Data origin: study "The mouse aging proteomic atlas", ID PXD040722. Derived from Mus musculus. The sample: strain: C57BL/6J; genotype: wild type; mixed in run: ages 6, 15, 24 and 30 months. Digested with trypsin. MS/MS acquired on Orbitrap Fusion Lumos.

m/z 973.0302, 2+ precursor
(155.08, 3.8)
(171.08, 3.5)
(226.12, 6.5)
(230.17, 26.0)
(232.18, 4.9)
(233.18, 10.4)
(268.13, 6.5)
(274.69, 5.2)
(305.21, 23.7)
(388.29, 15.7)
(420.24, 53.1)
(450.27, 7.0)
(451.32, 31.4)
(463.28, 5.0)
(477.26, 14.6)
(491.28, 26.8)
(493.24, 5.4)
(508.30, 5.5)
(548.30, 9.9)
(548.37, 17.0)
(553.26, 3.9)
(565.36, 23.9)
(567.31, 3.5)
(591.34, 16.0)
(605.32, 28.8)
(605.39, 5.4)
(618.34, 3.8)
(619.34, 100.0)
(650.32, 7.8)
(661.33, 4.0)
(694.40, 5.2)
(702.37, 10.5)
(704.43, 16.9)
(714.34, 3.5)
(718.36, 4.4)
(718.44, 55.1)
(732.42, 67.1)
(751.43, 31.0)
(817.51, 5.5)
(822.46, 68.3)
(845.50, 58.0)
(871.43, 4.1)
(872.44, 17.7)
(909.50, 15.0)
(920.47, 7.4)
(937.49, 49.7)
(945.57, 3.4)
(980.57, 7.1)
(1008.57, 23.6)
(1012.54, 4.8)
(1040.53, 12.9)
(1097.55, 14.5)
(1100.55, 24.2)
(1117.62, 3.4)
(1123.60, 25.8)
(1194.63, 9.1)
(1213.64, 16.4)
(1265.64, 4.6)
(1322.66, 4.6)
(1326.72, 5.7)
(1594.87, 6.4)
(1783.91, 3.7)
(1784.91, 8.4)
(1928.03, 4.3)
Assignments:
m/z 619.34: b(3)
m/z 822.46: y(5)
m/z 732.42: b(4)
m/z 845.50: b(5)
m/z 420.24: b(1)
m/z 937.49: y(6)
m/z 451.32: y(1)
m/z 751.43: y(4)
m/z 491.28: b(2)
m/z 1123.60: b(7)
m/z 1100.55: y(7)
m/z 565.36: y(2)
m/z 305.21: whole tag
m/z 1008.57: b(6)
m/z 704.43: a(4)
m/z 1213.64: y(8)
m/z 591.34: a(3)
m/z 1194.63: b(8)
m/z 920.47: y(6)-NH3
m/z 980.57: a(6)
m/z 1326.72: y(9)
m/z 817.51: a(5)
m/z 694.40: y(3)
m/z 463.28: a(2)
Potential peptides: {"(+304.21)-DAQILYN(+0.98)AGENK(+304.21)": 0.99}
Modifications: a TMTpro tag on the N-terminus, deamidation on N7 and a TMTpro tag on K12 | Theoretical neutral mass: 1944.0450 Da | Matched intensity: 65% | Cleavages seen: 11 of 11 | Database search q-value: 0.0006 | Organism: Mus musculus | Measured neutral mass: 1944.046 Da